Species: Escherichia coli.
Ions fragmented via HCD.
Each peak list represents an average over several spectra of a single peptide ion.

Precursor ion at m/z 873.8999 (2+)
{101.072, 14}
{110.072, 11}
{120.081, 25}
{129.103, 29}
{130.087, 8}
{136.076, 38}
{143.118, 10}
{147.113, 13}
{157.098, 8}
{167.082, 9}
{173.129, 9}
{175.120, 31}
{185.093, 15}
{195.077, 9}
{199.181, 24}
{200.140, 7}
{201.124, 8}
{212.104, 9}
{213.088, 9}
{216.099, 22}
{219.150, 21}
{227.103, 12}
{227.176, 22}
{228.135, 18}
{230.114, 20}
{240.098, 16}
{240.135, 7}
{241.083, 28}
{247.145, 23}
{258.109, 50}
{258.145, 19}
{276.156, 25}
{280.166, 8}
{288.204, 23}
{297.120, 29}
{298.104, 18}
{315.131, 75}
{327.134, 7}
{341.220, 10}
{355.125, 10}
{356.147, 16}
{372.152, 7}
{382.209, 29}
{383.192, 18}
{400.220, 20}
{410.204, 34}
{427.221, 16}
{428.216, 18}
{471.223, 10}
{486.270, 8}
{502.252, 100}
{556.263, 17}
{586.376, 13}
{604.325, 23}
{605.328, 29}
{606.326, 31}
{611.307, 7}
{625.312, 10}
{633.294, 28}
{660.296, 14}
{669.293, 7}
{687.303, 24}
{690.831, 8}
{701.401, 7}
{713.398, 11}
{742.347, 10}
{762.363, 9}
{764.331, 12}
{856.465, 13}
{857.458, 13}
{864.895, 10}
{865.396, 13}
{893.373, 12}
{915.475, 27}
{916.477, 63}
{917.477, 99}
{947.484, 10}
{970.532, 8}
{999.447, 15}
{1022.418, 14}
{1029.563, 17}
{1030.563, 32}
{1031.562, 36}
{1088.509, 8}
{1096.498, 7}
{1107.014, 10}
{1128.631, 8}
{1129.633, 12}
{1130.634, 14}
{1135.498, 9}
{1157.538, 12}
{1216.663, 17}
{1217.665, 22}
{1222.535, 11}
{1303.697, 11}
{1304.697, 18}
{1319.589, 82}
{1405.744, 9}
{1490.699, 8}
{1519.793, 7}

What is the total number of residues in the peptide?
15 residues.

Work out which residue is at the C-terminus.
Lysine [K].

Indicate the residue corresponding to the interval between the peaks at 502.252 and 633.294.
The peaks are 131.042 apart, matching methionine (M) with residue mass 131.040.

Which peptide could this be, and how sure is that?
  QEGLPSLEEMMPEEK | confident, 99%

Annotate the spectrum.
{"147.113": "y_1", "276.156": "y_2", "502.252": "y_4", "633.294": "y_5", "764.331": "y_6", "893.373": "y_7", "1022.418": "y_8", "1135.498": "y_9", "1222.535": "y_10", "1319.589": "y_11", "660.296": "y_11++", "258.109": "b_2", "315.131": "b_3", "428.216": "b_4", "129.103": "y_1-H2O", "130.087": "y_1-NH3", "258.145": "y_2-H2O", "240.098": "b_2-H2O", "241.083": "b_2-NH3", "297.120": "b_3-H2O", "298.104": "b_3-NH3", "410.204": "b_4-H2O", "1096.498": "b_10-H2O", "101.072": "a_1", "230.114": "a_2", "400.220": "a_4", "864.895": "precursor-H2O++", "865.396": "precursor-NH3++", "356.147": "internal-PEE", "427.221": "internal-PSLE", "556.263": "internal-PSLEE", "687.303": "internal-PSLEEM"}

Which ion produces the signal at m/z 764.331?
At m/z 764.331 the ion is y_6, which denotes the last 6 residues (MMPEEK), charge 1+.